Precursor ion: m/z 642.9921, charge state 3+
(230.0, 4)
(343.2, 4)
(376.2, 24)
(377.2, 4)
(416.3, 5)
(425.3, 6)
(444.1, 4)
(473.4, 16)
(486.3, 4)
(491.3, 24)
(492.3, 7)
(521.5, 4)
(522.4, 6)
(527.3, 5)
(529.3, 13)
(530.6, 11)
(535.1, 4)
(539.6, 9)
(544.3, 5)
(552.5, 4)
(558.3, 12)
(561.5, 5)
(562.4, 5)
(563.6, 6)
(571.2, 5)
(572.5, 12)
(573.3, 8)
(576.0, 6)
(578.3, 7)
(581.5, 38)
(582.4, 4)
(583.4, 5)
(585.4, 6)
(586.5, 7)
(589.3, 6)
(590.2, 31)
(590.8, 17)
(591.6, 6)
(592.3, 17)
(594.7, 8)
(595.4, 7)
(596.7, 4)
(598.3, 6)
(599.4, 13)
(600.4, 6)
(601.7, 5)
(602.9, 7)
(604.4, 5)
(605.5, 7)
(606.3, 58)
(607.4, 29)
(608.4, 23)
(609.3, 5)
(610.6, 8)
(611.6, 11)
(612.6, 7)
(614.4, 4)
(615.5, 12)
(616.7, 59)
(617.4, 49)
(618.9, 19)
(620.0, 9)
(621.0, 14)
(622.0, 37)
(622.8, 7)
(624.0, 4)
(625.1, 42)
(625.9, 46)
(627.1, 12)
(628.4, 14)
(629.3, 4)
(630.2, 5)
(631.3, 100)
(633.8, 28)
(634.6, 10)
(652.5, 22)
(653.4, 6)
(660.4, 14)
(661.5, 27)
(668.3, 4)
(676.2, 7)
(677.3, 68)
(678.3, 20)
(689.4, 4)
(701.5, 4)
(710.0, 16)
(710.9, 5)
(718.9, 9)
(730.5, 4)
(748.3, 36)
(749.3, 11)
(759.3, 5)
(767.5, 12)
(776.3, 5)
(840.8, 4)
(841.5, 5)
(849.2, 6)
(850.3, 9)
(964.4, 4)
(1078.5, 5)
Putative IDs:
1. [+229.1629]-LGEMW[+3.9949]NNTAADDK[+229.1629], 0.90
Modified residues: a TMT 6/10/11-plex tag on the N-terminus, oxidation to kynurenine on W5 and a TMT 6/10/11-plex tag on K13
Calculated monoisotopic mass: 1925.9559 Da
Error: -0.7 ppm
Matched intensity: 47%
Bonds covered: 11 of 12
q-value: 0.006
Neutral mass: 1925.954 Da
Fragment matches:
| m/z | ion |
|---|---|
| 343.2 | b1 |
| 376.2 | y1 |
| 377.2 | y1 M+1 |
| 425.3 | y6++ |
| 473.4 | y7-H2O++ or y2-H2O |
| 491.3 | y2 |
| 492.3 | y2 M+1 |
| 529.3 | b3 |
| 539.6 | y8++ or b7++ |
| 581.5 | b8-H2O++ |
| 589.3 | y3-NH3 |
| 590.2 | b8++ |
| 606.3 | y3 |
| 607.4 | y3 M+1 |
| 616.7 | b9-H2O++ |
| 625.9 | b9++ |
| 634.6 | y9++ |
| 652.5 | b10-H2O++ |
| 660.4 | b4 |
| 661.5 | b10++ |
| 677.3 | y4 |
| 678.3 | y4 M+1 |
| 710.0 | b11-H2O++ |
| 718.9 | b11++ |
| 748.3 | y5 |
| 749.3 | y5 M+1 |
| 767.5 | b12-H2O++ |
| 776.3 | b12++ |
| 850.3 | b5 |
| 964.4 | b6 |
| 1078.5 | b7 |

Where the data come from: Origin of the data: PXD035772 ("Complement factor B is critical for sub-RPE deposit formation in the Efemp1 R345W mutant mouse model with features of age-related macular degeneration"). organism=Mus musculus. Proteins were digested with trypsin. Instrument used: Orbitrap Fusion Lumos. Fragmentation used: CID. The fragment scans are low resolution (about ±0.5 m/z).